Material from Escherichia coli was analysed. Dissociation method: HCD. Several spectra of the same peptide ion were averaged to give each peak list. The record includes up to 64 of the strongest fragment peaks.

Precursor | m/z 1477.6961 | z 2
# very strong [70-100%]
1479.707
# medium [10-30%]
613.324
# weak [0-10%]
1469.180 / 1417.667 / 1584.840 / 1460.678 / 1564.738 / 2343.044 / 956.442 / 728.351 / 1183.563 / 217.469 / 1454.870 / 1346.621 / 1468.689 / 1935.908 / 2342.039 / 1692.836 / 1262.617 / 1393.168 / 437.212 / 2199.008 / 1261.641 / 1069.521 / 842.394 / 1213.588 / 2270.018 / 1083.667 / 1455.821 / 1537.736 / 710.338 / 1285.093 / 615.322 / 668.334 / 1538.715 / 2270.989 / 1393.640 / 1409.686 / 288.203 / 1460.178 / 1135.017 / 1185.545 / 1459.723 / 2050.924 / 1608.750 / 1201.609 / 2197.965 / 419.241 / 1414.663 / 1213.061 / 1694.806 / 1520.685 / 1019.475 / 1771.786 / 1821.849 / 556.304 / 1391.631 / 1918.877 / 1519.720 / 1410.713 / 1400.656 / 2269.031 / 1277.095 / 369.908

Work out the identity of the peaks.
288.20 = y2, 419.24 = y3, 556.30 = y4, 613.32 = y5, 668.33 = b8-H2O, 728.35 = y6, 842.39 = y7, 956.44 = y8, 1019.48 = b11, 1069.52 = y9, 1135.02 = y19++, 1183.56 = y10, 1213.06 = y21++, 1285.09 = y23++, 1346.62 = y11, 1400.66 = y12-NH3, 1417.67 = y12, 1468.69 = precursor-H2O++, 1469.18 = precursor-NH3++, 1519.72 = b15-H2O, 1520.69 = b15-NH3, 1537.74 = b15, 1538.72 = b15 isotope, 1564.74 = y13, 1608.75 = b16, 1692.84 = y14, 1771.79 = b17, 1821.85 = y15, 1918.88 = y16-NH3, 1935.91 = y16, 2050.92 = y17, 2197.97 = y18, 2269.03 = y19, 2270.02 = y19 isotope, 2270.99 = y19 2nd isotope, 2342.04 = b22, 2343.04 = b22 isotope

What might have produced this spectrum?
- GLSQGSGVAFDNEKFAYNINNN[Deamidated]GHMLR	near certain

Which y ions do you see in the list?
y2, y3, y4, y5, y6, y7, y8, y9, y10, y11, y12, y13, y14, y15, y16, y17, y18, y19, y21 and y23.